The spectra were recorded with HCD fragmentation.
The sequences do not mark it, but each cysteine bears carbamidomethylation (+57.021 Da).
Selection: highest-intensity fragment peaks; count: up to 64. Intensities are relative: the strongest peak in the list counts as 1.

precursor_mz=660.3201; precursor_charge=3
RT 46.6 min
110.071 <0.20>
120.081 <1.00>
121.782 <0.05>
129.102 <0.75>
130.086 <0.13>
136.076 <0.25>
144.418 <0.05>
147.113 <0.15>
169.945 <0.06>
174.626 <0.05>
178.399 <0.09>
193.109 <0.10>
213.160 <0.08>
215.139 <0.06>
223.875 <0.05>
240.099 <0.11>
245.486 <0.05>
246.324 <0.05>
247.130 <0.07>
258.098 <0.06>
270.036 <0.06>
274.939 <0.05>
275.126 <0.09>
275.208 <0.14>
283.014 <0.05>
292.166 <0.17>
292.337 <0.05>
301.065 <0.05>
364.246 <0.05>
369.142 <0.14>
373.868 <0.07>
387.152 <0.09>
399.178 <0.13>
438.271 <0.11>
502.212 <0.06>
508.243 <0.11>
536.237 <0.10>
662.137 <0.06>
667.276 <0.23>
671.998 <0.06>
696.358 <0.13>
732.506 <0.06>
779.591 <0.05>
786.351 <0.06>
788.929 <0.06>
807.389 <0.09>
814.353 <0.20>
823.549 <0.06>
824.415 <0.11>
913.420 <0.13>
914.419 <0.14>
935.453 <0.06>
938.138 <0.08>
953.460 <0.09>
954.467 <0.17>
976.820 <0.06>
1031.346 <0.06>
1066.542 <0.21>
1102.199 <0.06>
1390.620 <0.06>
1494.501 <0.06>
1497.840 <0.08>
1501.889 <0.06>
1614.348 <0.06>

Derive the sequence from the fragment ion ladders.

Precursor m/z = 660.3201, charge = 3+, neutral mass = 1977.938 Da.

y series, C-terminal residue first, counted from water plus a proton (19.018):
y1 147.113: +128.095 = K
y2 275.208: +128.095 = K
y3 438.271: +163.063 = Y
y5 696.358: +258.087 = tentatively E + E
y6 824.415: +128.057 = Q
y7 953.460: +129.045 = E
y8 1066.542: +113.082 = L/I
From the last y ion to the intact peptide (MH+): 912.40 = an open gap

b ladder from the N-terminus, baseline proton = 1.007:
b? 399.178: +398.171 = an open gap
b? 536.237: +137.059 = H
b? 667.276: +131.039 = M
b? 814.353: +147.077 = F
b? 913.420: +99.067 = V

The steps fix {398.171}HMFVLEQ{258.087}YKK, where a mass stands for residues that they leave open. Each L may be isoleucine.

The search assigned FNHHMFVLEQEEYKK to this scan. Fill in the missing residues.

FNH accounts for the 398.171 gap (calc. 398.170).
EE accounts for the 258.087 gap (calc. 258.085).
Calculated mass 1977.941 Da; observed 1977.938 Da.

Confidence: very high, 99%
Annotation: Imm-H (110.071); Imm-F (120.081); y_1-18 (129.102); y_1-17 (130.086); Imm-Y (136.076); y_1 (147.113); internal VL (213.160); internal HH-28 (247.130); internal HH (275.126); y_2 (275.208); internal YK (292.166); internal EQE-18 (369.142); internal EQE (387.152); b_3 (399.178); y_3 (438.271); a_4 (508.243); b_4 (536.237); b_5 (667.276); y_5 (696.358); a_6 (786.351); y_6-17 (807.389); b_6 (814.353); y_6 (824.415); b_7 (913.420); b_7 M+1 (914.419); y_7-18 (935.453); y_7 (953.460); y_8 (1066.542)